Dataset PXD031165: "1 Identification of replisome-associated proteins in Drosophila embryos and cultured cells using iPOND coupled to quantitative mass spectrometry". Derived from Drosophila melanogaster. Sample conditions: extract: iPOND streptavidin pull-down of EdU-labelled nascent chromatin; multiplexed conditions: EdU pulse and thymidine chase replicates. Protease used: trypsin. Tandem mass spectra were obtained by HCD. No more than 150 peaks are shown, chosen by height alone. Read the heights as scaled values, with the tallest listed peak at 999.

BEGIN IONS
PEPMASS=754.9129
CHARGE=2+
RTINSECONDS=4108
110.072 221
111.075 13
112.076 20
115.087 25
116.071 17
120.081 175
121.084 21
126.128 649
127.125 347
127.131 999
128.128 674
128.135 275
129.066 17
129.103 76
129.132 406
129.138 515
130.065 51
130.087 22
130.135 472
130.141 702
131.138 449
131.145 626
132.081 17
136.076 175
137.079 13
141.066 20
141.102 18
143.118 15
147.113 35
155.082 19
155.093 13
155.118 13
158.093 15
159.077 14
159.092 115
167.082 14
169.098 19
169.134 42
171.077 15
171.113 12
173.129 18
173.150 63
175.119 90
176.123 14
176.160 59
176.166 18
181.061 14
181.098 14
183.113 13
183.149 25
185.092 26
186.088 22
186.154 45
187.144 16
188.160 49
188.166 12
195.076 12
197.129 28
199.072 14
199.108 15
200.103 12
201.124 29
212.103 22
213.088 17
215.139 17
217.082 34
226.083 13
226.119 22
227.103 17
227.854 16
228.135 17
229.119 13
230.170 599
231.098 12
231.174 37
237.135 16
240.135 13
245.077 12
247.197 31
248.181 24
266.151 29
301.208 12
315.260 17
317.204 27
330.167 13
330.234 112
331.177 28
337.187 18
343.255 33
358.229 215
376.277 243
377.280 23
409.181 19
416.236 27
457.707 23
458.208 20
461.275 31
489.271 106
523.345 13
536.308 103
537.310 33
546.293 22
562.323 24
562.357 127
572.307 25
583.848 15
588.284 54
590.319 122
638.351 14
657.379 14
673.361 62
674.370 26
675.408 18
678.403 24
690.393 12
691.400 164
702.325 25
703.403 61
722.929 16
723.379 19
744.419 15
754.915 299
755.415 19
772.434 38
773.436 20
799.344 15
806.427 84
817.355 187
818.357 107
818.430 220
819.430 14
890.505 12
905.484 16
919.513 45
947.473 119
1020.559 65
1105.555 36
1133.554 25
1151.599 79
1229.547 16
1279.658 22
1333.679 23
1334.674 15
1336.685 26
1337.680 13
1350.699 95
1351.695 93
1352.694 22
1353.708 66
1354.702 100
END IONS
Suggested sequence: (+229.16)-QMTLDEWK(+229.16)
Assignment confidence: confident, 99%
Modified residues: a TMT 6/10/11-plex tag on the N-terminus and a TMT 6/10/11-plex tag on K8
Elemental formula: C62[13C]8H111N13[15N]2O19S
Matched intensity: 72%
Bonds covered: 7 of 7
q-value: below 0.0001
Labelled peaks: tag reporter at 127.13, tag reporter at 130.14, tag reporter at 128.13, tag reporter at 126.13, tag reporter at 131.15, whole tag at 230.17, tag reporter at 129.14, tag reporter at 130.14, tag reporter at 131.14, tag reporter at 129.13, tag reporter at 127.13, precursor++ at 754.92, tag reporter at 128.14, y1 at 376.28, b5 at 818.43, b1 at 358.23, y3 at 691.40, y2 at 562.36, b3 at 590.32, b6 at 947.47, imm(W) at 159.09, a1 at 330.23, b2 at 489.27, y4 at 806.43, y7 at 1151.60, y6 at 1020.56, b4 at 703.40, y5 at 919.51, whole tag iso1 at 231.17, a7 at 1105.56, a2 at 461.28, b7 at 1133.55, b3-H2O at 572.31, a3 at 562.32, y1 iso1 at 377.28, precursor++ iso1 at 755.42, a4 at 675.41, b5 iso1 at 819.43, int. TLD at 330.17